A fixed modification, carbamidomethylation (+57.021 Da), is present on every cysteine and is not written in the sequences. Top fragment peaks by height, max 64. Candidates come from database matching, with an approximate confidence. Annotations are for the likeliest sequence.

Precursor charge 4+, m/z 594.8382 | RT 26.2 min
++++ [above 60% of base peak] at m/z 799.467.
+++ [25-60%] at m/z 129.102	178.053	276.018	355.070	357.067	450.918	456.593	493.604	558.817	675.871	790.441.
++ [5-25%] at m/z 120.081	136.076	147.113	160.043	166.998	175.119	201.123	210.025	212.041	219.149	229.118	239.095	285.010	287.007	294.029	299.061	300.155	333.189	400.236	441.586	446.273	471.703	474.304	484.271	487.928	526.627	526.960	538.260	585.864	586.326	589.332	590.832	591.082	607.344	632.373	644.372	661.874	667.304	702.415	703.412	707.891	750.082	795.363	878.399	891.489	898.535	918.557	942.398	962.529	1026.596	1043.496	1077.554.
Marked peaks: 175.119 = y1 +R; 474.304 = y4 +LVS; 589.332 = y5 +D; 702.415 = y6 +L; 799.467 = y7 +P; 400.236 = y7^2; 898.535 = y8 +V; 1026.596 = y9 +Q; 707.891 = y13^2; 750.082 = y22^3; 558.817 = b12^2; 607.344 = b13^2 +P; 675.871 = b14^2 +H; 450.918 = b14^3; 493.604 = b15^3 +Q; 526.627 = b16^3 +V; 526.960 = b16^3+i
First choice: KGQGRPGPLAPGPHQVPLDLVSR
Confidence: almost certain, 99%
Alternative assignments: none found
Modified residues: none | Molecular formula: C105H174N34O29 | Bonds covered: 11 of 22 | Organism: Homo sapiens | Precursor neutral mass: 2375.324 Da
Another precursor seems to contribute: IDATSASVLASR/2 at m/z 595.82, with 229.118 = b2; 300.155 = b3; 333.189 = y3; 446.273 = y4; 632.373 = y6; 703.412 = y7; 790.441 = y8; 891.489 = y9; 962.529 = y10; 1077.554 = y11

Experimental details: Sample: Homo sapiens. Single-cell label-free proteomics compared human oocytes at the germinal vesicle (immature) stage with metaphase II oocytes matured in vitro or in vivo, to describe protein changes during maturation and heterogeneity of in vitro matured oocytes. Several oocytes were often taken from the same donor. Sample details: material: oocyte (single cell); time: germinal vesicle stage; treatment: none (immature). Proteins were digested with trypsin. Instrument = Q Exactive HF; fragmentation = HCD.